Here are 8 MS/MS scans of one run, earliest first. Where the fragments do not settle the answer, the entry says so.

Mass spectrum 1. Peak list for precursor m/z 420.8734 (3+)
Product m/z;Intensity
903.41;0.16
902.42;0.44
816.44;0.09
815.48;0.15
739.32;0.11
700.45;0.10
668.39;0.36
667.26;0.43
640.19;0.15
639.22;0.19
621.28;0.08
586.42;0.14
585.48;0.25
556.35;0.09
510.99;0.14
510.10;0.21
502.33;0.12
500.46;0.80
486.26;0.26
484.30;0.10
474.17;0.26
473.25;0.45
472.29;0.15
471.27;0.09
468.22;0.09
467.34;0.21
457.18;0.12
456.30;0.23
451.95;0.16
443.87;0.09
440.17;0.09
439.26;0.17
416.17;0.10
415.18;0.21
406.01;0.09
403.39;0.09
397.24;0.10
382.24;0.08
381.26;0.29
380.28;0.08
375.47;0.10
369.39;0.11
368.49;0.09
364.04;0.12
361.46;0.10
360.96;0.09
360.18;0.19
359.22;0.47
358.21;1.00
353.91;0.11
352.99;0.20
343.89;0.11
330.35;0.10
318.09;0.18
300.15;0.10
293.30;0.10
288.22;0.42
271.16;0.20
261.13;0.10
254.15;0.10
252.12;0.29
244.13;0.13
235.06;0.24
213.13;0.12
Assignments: 261.13 y3; 358.21 y4; 486.26 y5; 293.30 y6(2+); 700.45 y7; 815.48 y8; 902.42 y9; 451.95 y9(2+); 500.46 y10(2+); 244.13 b3-H2O or y3-NH3; 415.18 p-H2O(3+); 816.44 y8 isotope
Best hit: SSSPSDDVKPGGK - very strong
Mods: none
Order not shown by the fragments: G11-K13

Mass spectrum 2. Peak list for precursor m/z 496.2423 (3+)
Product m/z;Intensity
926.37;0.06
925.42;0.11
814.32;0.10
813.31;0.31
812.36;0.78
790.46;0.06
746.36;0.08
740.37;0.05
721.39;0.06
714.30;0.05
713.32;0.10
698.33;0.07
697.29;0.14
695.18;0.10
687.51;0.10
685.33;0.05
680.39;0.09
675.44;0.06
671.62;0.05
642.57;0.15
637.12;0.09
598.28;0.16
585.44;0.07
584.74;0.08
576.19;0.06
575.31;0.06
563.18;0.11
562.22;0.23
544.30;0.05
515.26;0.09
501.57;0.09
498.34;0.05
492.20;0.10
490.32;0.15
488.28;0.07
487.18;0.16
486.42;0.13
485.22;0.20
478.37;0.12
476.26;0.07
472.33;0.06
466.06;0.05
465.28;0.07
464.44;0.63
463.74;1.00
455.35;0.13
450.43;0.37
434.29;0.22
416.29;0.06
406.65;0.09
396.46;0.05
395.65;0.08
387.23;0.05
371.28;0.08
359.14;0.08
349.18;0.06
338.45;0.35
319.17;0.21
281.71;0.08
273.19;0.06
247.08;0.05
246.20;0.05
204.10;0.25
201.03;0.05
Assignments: 204.10 y2; 319.17 y3; 434.29 y4; 562.22 y5; 281.71 y5(2+); 675.44 y6; 338.45 y6(2+); 790.46 y7; 395.65 y7(2+); 637.12 y11(2+); 371.28 b3; 485.22 b4; 697.29 b6; 349.18 b6(2+); 812.36 b7; 406.65 b7(2+); 925.42 b8; 584.74 b10(2+); 642.57 b11(2+); 544.30 y5-H2O; 685.33 y12-H2O(2+); 490.32 p-H2O(3+); 563.18 y5 isotope; 698.33 b6 isotope; 813.31 b7 isotope; 926.37 b8 isotope
Best hit: VDRNPDDIKDN(+0.98)GK - very strong
Mods: deamidation on N11
Order not shown by the fragments: V1-D2, P5-D6, G12-K13

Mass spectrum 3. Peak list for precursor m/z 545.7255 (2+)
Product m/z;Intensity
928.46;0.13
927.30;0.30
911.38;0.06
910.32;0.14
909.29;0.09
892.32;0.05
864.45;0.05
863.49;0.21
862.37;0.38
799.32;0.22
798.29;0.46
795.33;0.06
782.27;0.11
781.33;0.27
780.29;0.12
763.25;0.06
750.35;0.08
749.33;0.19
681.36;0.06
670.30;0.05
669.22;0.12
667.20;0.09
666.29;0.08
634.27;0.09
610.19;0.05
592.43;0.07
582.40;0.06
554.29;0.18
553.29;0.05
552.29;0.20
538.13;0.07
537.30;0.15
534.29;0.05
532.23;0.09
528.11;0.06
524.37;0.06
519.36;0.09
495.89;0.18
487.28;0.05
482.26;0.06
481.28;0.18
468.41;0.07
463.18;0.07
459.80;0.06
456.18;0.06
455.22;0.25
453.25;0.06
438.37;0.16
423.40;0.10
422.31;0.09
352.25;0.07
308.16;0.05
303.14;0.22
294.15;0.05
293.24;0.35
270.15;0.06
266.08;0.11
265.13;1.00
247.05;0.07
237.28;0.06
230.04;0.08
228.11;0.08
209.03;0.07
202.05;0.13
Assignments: 247.05 y2; 455.22 y4; 228.11 y4(2+); 554.29 y5; 669.22 y6; 798.29 y7; 927.30 y8; 293.24 b2; 422.31 b3; 230.04 y2-NH3; 780.29 y7-H2O; 781.33 y7-NH3; 909.29 y8-H2O; 910.32 y8-NH3; 265.13 a2; 456.18 y4 isotope; 670.30 y6 isotope; 782.27 y7-NH3 isotope; 799.32 y7 isotope; 911.38 y8-NH3 isotope; 928.46 y8 isotope
Best hit: YEEDVHANN - very strong
Mods: none
Order not shown by the fragments: H6-A7

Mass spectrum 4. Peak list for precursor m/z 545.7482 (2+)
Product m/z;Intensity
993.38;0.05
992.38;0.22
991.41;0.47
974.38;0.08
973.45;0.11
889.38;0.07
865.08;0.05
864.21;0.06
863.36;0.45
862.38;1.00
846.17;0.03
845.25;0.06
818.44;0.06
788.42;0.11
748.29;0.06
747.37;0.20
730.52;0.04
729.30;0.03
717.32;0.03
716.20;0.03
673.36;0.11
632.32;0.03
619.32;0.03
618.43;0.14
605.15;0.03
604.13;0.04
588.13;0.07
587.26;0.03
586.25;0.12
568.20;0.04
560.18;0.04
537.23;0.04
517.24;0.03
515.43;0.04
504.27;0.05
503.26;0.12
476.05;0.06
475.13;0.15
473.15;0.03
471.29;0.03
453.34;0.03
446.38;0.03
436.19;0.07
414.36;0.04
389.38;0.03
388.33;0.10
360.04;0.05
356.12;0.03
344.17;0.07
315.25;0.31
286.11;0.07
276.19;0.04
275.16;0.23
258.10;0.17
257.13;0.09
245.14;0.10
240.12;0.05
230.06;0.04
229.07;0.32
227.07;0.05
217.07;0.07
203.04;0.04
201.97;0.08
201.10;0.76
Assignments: 275.16 y2; 388.33 y3; 503.26 y4; 618.43 y5; 747.37 y6; 862.38 y7; 991.41 y8; 229.07 b2; 344.17 b3; 473.15 b4; 588.13 b5; 257.13 y2-H2O; 258.10 y2-NH3; 729.30 y6-H2O; 973.45 y8-H2O; 201.10 a2; 560.18 a5; 389.38 y3 isotope; 504.27 y4 isotope; 619.32 y5 isotope; 748.29 y6 isotope; 863.36 y7 isotope; 992.38 y8 isotope
Best hit: VEDEDDIQK - very strong
Mods: none
Order not shown by the fragments: Q8-K9

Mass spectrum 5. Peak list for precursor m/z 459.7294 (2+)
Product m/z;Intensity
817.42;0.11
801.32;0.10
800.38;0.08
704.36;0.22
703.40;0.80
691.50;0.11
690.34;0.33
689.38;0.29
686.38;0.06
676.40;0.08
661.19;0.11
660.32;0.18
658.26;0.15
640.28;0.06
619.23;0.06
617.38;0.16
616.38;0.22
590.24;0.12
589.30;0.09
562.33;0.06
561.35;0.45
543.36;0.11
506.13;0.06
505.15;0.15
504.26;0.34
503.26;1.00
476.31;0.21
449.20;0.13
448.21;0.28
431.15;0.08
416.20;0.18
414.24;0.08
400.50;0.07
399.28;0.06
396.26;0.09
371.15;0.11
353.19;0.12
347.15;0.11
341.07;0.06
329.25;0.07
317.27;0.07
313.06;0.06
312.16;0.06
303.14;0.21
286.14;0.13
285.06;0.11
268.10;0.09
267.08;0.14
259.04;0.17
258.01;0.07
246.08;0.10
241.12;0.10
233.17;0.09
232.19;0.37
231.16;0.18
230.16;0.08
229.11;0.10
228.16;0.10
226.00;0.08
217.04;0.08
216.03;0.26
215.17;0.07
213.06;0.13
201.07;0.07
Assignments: 232.19 y2; 347.15 y3; 448.21 y4; 561.35 y5; 660.32 y6; 259.04 b2; 215.17 y2-NH3; 329.25 y3-H2O; 431.15 y4-NH3; 241.12 b2-H2O; 231.16 a2; 562.33 y5 isotope
Best hit: EEVLTDGR - strong
Mods: none
Order not shown by the fragments: G7-R8

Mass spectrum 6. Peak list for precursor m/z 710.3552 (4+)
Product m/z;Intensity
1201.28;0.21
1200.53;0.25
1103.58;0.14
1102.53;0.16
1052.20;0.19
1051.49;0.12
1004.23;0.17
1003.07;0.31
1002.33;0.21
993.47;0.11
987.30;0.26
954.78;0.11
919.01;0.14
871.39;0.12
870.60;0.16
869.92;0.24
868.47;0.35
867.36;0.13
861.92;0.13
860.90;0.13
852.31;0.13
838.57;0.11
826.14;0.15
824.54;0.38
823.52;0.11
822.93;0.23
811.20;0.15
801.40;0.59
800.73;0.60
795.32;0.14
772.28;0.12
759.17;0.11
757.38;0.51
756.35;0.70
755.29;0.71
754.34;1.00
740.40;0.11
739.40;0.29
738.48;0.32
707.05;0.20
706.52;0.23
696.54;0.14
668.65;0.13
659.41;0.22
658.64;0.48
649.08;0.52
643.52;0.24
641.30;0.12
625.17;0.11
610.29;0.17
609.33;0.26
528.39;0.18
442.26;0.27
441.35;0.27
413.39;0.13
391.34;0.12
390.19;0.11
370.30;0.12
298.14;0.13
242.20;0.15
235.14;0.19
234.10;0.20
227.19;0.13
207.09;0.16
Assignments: 234.10 y2; 528.39 y4; 754.34 y6; 867.36 y7; 1051.49 y18(2+); 370.30 b4; 441.35 b5; 609.33 b7; 738.48 b8; 869.92 b17(2+)
Best hit: KAGLAPAEVDEDGKEINPHIPEYMSK - strong
Mods: none
Order not shown by the fragments: K1-L4, P6-A7, V9-N17, P18-H19, P21-E22, Y23-M24, S25-K26

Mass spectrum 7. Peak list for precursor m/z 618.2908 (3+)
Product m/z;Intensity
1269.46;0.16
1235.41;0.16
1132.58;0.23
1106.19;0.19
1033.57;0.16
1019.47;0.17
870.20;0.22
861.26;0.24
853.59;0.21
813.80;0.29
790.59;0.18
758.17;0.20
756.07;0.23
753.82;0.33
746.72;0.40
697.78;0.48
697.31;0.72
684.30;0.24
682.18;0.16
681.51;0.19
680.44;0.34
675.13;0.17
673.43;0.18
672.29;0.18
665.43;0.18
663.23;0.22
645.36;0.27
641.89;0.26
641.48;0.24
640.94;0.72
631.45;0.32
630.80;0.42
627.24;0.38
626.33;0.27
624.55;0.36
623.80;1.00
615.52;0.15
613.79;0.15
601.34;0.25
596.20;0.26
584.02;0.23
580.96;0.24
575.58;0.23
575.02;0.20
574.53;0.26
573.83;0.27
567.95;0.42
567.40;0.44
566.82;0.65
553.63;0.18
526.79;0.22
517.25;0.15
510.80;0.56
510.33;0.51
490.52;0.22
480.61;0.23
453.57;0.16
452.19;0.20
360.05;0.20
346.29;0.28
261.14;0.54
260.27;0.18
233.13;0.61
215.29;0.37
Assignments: 510.80 y9(2+); 813.80 y14(2+); 580.96 y15(3+); 360.05 b6(2+); 574.53 b10(2+); 746.72 b13(2+); 680.44 b12-H2O(2+)
Best hit: LISKFEDAWGDDDDVK - strong
Mods: none
Order not shown by the fragments: S3-E6, A8-G10, D14-K16

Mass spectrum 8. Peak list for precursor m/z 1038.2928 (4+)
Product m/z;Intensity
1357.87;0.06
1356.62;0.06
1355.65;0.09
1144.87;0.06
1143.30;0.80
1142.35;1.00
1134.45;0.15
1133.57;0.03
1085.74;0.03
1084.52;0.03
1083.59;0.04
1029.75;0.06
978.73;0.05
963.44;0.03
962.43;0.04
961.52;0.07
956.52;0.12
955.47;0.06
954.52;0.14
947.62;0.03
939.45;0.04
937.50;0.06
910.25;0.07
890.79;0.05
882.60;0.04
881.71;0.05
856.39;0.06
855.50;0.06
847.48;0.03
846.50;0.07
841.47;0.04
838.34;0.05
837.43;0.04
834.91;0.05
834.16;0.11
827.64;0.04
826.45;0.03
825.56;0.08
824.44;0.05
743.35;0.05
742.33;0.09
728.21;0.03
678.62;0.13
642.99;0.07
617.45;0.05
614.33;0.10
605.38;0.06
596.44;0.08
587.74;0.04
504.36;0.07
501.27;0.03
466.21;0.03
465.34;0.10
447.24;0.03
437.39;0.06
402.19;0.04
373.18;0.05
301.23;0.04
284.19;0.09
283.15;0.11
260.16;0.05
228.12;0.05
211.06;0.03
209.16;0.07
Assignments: 437.39 y8(2+); 1029.75 y10; 1083.59 y20(2+); 301.23 y3-H2O; 855.50 y8-H2O; 1134.45 b12-H2O; 954.52 a10
Best hit: NGIRQGIVSGIGFGFSFFVLFSSYAASFYVGARLVDDGK via the M+1 peak - weak

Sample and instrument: The sample comes from Arabidopsis thaliana. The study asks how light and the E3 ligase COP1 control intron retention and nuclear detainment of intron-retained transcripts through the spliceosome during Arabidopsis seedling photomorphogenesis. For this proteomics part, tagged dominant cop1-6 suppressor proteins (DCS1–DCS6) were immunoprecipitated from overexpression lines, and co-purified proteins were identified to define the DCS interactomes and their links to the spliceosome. The sample: genotype: DCS5 overexpression (YFP tag); treatment: immunoprecipitation bait DCS5 (YFP tag). The proteins were cleaved with trypsin. Acquisition details: instrument Orbitrap Fusion, fragmentation HCD. Expect fragment mass errors of up to 0.5 m/z.